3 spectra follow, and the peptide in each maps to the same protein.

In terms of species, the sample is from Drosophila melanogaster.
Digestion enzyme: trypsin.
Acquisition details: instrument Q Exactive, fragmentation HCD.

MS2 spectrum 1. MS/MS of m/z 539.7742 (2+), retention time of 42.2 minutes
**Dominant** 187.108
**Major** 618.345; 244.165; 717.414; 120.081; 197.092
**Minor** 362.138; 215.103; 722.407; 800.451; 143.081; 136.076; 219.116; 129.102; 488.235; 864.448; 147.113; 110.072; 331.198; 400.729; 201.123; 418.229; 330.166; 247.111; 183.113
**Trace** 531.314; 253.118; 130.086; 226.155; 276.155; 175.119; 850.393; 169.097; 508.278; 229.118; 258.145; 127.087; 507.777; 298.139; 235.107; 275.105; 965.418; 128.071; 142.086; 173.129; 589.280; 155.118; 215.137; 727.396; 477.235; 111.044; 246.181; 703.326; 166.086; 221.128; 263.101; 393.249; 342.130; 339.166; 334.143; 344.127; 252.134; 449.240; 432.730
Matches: {"DVM(ox)VSLSSPK": "99%"}
What each peak is:
129.102,y1-H2O
130.086,y1-NH3
147.113,y1
173.129,internal-SL-CO
183.113,internal-SL-H2O
187.108,a2
197.092,b2-H2O
201.123,internal-SL
215.103,b2
219.116,internal-VM(ox)-CO
226.155,y2-H2O
244.165,y2
247.111,internal-VM(ox)
298.139,b3-CH4SO
331.198,y3
334.143,a3
344.127,b3-H2O
362.138,b3
400.729,y8-CH4SO²⁺
418.229,y4
432.730,y8²⁺
507.777,precursor-CH4SO²⁺
508.278,precursor-CH4SO²⁺ 13C
531.314,y5
618.345,y6
717.414,y7
800.451,y8-CH4SO
864.448,y8

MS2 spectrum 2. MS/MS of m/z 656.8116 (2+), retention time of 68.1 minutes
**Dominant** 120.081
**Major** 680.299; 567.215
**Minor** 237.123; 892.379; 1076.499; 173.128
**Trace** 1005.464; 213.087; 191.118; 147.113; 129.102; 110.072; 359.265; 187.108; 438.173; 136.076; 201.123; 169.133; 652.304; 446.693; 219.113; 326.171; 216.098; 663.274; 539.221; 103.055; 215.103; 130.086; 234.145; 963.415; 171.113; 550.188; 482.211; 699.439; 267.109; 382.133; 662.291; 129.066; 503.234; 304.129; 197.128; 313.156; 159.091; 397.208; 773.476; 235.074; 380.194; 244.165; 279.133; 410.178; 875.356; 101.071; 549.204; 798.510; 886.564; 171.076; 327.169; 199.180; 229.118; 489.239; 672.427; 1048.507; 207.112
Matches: {"NADHEIPDLAFA": "99%"}
What each peak is:
110.072,Imm-H
120.081,Imm-F
201.123,internal-DL-CO
213.087,internal-PD
219.113,y2-H2O
229.118,internal-DL
237.123,y2
267.109,internal-HE
326.171,internal-IPD
380.194,internal-HEI
382.133,internal-DHE
397.208,internal-PDLA
410.178,a4
438.173,b4
446.693,b8²⁺
503.234,b9²⁺
539.221,a5
549.204,b5-H2O
550.188,b5-NH3
567.215,b5
652.304,a6
662.291,b6-H2O
663.274,b6-NH3
680.299,b6
875.356,b8-NH3
892.379,b8
1005.464,b9
1048.507,a10
1076.499,b10

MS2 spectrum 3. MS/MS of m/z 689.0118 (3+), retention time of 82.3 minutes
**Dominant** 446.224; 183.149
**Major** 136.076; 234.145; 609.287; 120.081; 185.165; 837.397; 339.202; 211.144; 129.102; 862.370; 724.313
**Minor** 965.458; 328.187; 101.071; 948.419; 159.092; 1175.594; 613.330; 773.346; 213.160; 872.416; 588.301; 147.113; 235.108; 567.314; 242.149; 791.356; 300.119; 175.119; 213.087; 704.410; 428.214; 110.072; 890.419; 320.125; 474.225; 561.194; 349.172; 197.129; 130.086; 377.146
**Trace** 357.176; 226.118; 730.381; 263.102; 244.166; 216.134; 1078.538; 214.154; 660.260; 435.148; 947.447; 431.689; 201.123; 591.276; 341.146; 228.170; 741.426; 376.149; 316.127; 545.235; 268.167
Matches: {"VLDFGDGSVPIQLDYPDSK": "99%"}
What each peak is:
101.071,Imm-Q
120.081,Imm-F
129.102,y1-H2O
130.086,y1-NH3
136.076,Imm-Y
147.113,y1
183.149,internal-PI-CO
185.165,a2
197.129,internal-VP
211.144,internal-PI
213.087,internal-PD
213.160,b2
214.154,internal-IQ-CO
216.134,y2-H2O
234.145,y2
235.108,internal-DF-CO
242.149,internal-IQ
263.102,internal-DF
300.119,internal-PDS
320.125,internal-DFG
328.187,b3
339.202,internal-PIQ
349.172,y3
357.176,internal-QLD
376.149,internal-DYP
377.146,internal-FGDG
428.214,y4-H2O
435.148,internal-DFGD
446.224,y4
474.225,y8-H2O²⁺
567.314,internal-PIQLD
588.301,y10²⁺
591.276,y5-H2O
609.287,y5
724.313,y6
730.381,internal-PIQLDY
773.346,b8-H2O
791.356,b8
837.397,y7
872.416,b9-H2O
890.419,b9
947.447,y8-H2O
965.458,y8
1078.538,y9
1175.594,y10

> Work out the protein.
Nuclear RNA export factor 2 (nxf2, Q9VV73).

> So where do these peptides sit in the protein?
VLDFGDGSVPIQLDYPDSK (7-25), DVMVSLSSPK (450-459), NADHEIPDLAFA (830-841).

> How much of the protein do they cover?
5% of the sequence (41 out of 841 residues).